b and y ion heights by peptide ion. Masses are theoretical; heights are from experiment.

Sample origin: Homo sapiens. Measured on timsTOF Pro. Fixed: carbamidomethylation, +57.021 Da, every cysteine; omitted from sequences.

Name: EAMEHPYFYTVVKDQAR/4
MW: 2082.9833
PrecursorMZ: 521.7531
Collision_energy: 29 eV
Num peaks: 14
358.706 46 y6(2+)
374.215 9 y3
458.764 38 y8(2+)
489.242 34 y4
540.296 28 y9(2+)
617.337 34 y5
695.362 43 y11(2+)
716.405 100 y6
743.888 3 y12(2+)
815.473 3 y7
916.521 16 y8
1079.584 12 y9
1226.653 15 y10
1389.716 35 y11

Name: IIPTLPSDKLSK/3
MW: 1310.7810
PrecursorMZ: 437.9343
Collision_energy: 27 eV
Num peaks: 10
227.175 28 b2
339.195 51 y6(2+)
347.229 33 y3
387.721 100 y7(2+)
475.324 47 y4
543.314 66 y10(2+)
590.351 38 y5
677.383 24 y6
774.436 29 y7
988.567 15 y9

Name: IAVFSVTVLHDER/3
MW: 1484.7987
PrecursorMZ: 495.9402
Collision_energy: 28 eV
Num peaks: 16
284.197 51 b3
304.162 61 y2
335.169 85 y5(2+)
419.188 40 y3
435.227 88 y7(2+)
484.762 78 y8(2+)
528.278 65 y9(2+)
556.247 91 y4
601.812 100 y10(2+)
651.346 51 y11(2+)
669.331 85 y5
768.400 49 y6
869.448 85 y7
968.516 36 y8
1055.548 63 y9
1301.685 8 y11

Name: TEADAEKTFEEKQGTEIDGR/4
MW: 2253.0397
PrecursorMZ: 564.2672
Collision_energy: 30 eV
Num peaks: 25
231.098 34 b2
232.140 34 y2
347.167 67 y3
373.172 10 b7(2+)
417.162 29 b4
438.215 33 y8(2+)
460.251 16 y4
488.199 4 b5
497.230 16 b9(2+)
502.262 61 y9(2+)
566.783 48 y10(2+)
589.294 53 y5
617.241 28 b6
626.272 34 b11(2+)
631.305 36 y11(2+)
690.342 21 y6
704.839 67 y12(2+)
745.336 19 b7
747.363 100 y7
755.363 49 y13(2+)
819.410 33 y14(2+)
875.422 53 y8
883.931 43 y15(2+)
1003.517 30 y9
1132.559 16 y10

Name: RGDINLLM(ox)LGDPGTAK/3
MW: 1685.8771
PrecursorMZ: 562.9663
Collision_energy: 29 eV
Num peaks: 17
319.198 16 y3
329.157 100 b3
335.188 54 b6(2+)
442.241 41 b4
465.247 79 b8(2+)
473.272 83 y5
509.766 38 y10(2+)
556.284 58 b5
566.308 30 y11(2+)
588.299 34 y6
645.320 60 y7
669.368 95 b6
758.404 53 y8
782.452 66 b7
905.440 52 y9
929.487 39 b8
1018.524 30 y10

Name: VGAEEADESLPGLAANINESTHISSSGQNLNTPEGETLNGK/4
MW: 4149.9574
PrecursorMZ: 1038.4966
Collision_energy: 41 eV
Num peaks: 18
318.177 57 y3
486.219 35 b5
532.309 46 y5
557.257 53 b6
580.283 42 y11(2+)
636.825 53 y12(2+)
672.284 44 b7
693.847 96 y13(2+)
757.876 100 y14(2+)
829.903 17 y16(2+)
847.416 46 y8
888.358 42 b9
944.468 67 y9
1045.516 36 y10
1155.516 40 b12
1159.559 61 y11
1200.567 36 y23(2+)
1675.827 7 y33(2+)

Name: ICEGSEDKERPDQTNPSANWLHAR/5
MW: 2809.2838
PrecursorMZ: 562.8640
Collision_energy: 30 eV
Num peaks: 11
246.156 79 y2
383.215 83 y3
434.233 60 y7(2+)
496.299 90 y4
526.275 62 y9(2+)
682.378 100 y5
755.363 35 y13(2+)
796.421 64 y6
867.458 91 y7
880.381 39 b15(2+)
954.490 52 y8

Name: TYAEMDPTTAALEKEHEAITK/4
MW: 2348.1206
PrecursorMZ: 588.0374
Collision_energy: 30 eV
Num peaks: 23
248.160 40 y2
265.118 34 b2
336.155 30 b3
361.245 53 y3
432.282 37 y4
465.198 64 b4
478.264 33 y8(2+)
542.785 56 y9(2+)
561.324 36 y5
596.238 34 b5
599.327 74 y10(2+)
634.846 100 y11(2+)
670.364 13 y12(2+)
698.383 35 y6
711.265 75 b6
720.888 60 y13(2+)
771.412 41 y14(2+)
808.318 52 b7
819.938 78 y15(2+)
827.426 32 y7
955.521 43 y8
1197.647 30 y10
1268.684 22 y11

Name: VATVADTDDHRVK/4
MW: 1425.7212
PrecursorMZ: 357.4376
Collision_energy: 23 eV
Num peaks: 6
402.282 56 y3
493.239 100 y8(2+)
539.341 64 y4
654.368 46 y5
769.395 91 y6
870.443 73 y7

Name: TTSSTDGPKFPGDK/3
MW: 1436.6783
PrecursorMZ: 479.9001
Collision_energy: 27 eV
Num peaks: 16
319.161 36 y3
394.719 45 y7(2+)
416.214 100 y4
423.229 59 y8(2+)
480.743 53 y9(2+)
531.267 99 y10(2+)
560.269 87 b11(2+)
563.282 35 y5
574.783 35 y11(2+)
618.299 60 y12(2+)
668.823 84 y13(2+)
691.377 21 y6
788.430 46 y7
845.452 22 y8
960.479 36 y9
1061.526 40 y10

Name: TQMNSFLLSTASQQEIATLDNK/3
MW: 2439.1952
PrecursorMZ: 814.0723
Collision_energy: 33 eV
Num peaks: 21
361.154 32 b3
376.183 100 y3
475.197 5 b4
489.267 47 y4
562.229 21 b5
590.314 68 y5
661.352 53 y6
709.297 30 b6
753.376 53 y14(2+)
774.436 90 y7
809.918 42 y15(2+)
822.381 24 b7
866.460 30 y16(2+)
903.478 17 y8
935.466 48 b8
1022.498 20 b9
1031.537 26 y9
1123.545 19 b10
1159.595 26 y10
1246.627 38 y11
1317.664 25 y12